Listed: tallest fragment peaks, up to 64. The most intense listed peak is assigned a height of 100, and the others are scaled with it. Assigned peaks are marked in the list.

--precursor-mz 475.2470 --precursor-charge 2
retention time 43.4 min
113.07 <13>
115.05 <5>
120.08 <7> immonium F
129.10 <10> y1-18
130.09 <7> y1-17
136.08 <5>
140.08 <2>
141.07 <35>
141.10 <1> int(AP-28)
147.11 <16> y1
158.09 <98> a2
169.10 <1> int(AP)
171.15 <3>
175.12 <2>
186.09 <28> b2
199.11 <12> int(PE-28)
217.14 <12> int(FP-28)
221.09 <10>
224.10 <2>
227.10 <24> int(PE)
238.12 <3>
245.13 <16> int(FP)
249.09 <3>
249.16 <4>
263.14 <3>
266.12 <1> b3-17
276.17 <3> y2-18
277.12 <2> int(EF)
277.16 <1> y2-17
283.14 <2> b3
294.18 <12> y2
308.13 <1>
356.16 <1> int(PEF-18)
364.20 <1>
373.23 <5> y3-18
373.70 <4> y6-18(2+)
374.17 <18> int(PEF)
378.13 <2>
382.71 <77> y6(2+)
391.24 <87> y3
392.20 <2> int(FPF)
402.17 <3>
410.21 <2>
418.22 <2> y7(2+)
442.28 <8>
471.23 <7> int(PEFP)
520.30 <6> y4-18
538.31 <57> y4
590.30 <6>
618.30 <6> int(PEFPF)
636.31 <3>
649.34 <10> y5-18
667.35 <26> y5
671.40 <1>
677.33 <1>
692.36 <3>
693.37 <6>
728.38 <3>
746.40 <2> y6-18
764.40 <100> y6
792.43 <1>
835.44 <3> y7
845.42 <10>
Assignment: NAPEFPFK
Probability correct: 99%
Other contenders: none found
Monoisotopic mass: 948.4705 Da
Matched intensity: 83%
Bond coverage: 7 of 7
From protein: Cadherin-related family member 5 (CDHR5, Q9HBB8)
Observed mass: 948.479 Da
Residues the ladder does not order: none

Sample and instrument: Sample origin: Homo sapiens. Fragmented using HCD.